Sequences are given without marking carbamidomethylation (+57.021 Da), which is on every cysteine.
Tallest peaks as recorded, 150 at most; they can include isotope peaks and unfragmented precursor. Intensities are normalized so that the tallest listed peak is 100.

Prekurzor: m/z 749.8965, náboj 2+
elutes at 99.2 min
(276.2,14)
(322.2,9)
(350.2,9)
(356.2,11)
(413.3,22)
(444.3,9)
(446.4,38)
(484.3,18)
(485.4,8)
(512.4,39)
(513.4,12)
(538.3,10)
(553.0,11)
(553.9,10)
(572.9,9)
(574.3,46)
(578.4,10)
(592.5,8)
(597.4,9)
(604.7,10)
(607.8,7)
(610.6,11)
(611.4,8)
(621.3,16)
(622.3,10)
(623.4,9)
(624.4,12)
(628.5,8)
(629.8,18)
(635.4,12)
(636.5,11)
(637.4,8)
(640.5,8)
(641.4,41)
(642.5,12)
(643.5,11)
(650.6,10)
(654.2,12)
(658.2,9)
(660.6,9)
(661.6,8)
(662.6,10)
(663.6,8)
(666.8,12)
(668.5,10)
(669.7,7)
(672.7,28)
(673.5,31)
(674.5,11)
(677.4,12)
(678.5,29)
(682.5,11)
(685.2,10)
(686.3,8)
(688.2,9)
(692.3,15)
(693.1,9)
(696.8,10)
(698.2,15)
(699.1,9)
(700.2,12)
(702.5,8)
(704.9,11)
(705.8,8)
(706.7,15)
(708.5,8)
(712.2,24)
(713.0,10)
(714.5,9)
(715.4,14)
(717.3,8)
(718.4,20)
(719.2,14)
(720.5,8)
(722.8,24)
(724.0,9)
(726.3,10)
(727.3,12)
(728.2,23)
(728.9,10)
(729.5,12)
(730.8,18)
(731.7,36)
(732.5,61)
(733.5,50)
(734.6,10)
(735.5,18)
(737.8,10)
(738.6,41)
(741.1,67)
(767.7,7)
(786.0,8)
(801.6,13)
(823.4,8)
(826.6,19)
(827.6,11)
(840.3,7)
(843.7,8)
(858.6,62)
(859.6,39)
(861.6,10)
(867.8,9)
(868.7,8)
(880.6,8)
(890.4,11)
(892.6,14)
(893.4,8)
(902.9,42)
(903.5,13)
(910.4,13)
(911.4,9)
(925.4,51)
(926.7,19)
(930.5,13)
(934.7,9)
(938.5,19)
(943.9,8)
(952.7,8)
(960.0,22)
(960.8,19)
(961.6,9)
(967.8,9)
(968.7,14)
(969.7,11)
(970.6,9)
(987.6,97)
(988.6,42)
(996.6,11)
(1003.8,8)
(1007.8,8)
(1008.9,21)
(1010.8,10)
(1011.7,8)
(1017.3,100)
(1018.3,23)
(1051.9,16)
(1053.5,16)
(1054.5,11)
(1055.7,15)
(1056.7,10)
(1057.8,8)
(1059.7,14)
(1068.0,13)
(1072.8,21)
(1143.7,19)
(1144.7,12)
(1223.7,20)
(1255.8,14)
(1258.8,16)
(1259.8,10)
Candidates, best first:
* (+26)-TLDGVEGQVQGITR (prob. 0.90)
Error: -0.2 ppm; Share of listed intensity explained: 32%; Bonds covered: 10 of 13; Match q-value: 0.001; Protein's organism: Staphylococcus aureus; Observed mass: 1497.778 Da; Order not shown by the fragments: T1-L2, G11-I12, T13-R14
Identified fragments: 276.2 = y(2)+, 446.4 = y(4)+, 574.3 = y(5)+, 673.5 = y(6)+, 801.6 = y(7)+, 858.6 = y(8)+, 987.6 = y(9)+, 1143.7 = y(11)+, 1258.8 = y(12)+, 356.2 = b(3)+, 413.3 = b(4)+, 512.4 = b(5)+, 641.4 = b(6)+, 826.6 = b(8)+, 925.4 = b(9)+, 1053.5 = b(10)+, 1223.7 = b(12)+, 484.3 = a(5)+, 741.1 = parent-H2O++, 513.4 = b(5)+ isotope, 642.5 = b(6)+ isotope, 674.5 = y(6)+ isotope, 827.6 = b(8)+ isotope, 859.6 = y(8)+ isotope, 988.6 = y(9)+ isotope, 1054.5 = b(10)+ isotope, 1144.7 = y(11)+ isotope, 1259.8 = y(12)+ isotope

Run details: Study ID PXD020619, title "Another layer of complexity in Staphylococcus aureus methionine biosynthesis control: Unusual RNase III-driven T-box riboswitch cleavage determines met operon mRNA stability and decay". Organism(s): Staphylococcus aureus subsp. aureus str. Newman. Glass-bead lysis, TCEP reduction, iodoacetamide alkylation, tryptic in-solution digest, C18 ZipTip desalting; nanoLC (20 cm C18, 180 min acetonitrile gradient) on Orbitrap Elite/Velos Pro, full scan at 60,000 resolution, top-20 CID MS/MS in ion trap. Proteins were cut into peptides with trypsin. MS/MS fragmentation: CID. Expect fragment mass errors of up to 0.5 m/z.